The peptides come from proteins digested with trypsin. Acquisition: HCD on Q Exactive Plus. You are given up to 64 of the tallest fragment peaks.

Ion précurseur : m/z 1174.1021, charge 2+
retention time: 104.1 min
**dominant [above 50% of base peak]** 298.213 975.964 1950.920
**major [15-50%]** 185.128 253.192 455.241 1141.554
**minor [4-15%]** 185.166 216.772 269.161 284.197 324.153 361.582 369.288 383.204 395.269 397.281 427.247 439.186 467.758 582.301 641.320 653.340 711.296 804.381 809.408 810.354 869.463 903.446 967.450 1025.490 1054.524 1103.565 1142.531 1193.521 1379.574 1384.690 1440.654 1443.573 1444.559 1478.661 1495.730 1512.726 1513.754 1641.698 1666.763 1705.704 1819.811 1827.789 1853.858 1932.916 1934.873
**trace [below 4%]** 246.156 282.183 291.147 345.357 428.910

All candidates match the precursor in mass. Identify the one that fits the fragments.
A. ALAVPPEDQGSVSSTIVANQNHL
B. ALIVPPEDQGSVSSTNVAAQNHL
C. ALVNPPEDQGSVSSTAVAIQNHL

Pick B, ALIVPPEDQGSVSSTNVAAQNHL. How many b and y ions match? 3 for A, 15 for B and 4 for C.

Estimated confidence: almost certain
Fragment annotation: 185.13 (b2), 269.16 (y2), 298.21 (b3), 324.15 (internal PPE), 369.29 (a4), 383.20 (y3), 397.28 (b4), 439.19 (internal PPED), 582.30 (y5), 653.34 (y6), 967.45 (y19-17^2+), 975.96 (y19^2+), 1025.49 (y20^2+), 1054.52 (y10), 1141.55 (y11), 1384.69 (y14), 1495.73 (y15-17), 1512.73 (y15), 1853.86 (y18), 1932.92 (y19-18), 1950.92 (y19)